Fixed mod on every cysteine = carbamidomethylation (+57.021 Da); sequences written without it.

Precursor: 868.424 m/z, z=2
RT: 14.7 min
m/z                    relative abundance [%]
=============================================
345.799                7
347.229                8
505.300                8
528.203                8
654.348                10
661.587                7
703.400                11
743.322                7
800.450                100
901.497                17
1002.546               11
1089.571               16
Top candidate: SATDGNTSTTPPTSAK[+72.0211]K
Assignment confidence: 40%
Competing matches: another sequence or form - 60%
Measured neutral mass: 1734.833 Da
Peak identities: 347.229 y2; 505.300 y4; 703.400 y6; 800.450 y7; 901.497 y8; 1002.546 y9; 1089.571 y10; 528.203 b6-H2O; 654.348 internal-PPTSAK[+72.0211]

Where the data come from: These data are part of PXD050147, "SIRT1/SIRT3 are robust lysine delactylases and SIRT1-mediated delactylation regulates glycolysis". Organism of origin: Homo sapiens. Sample conditions: strain: HepG2; material: cells; health: hepatoblastoma; genotype: wild type; extract: lysine lactylation peptide enrichment (pan anti-Kla). Protein cleavage by trypsin. Spectra from Q Exactive HF, fragmentation method HCD.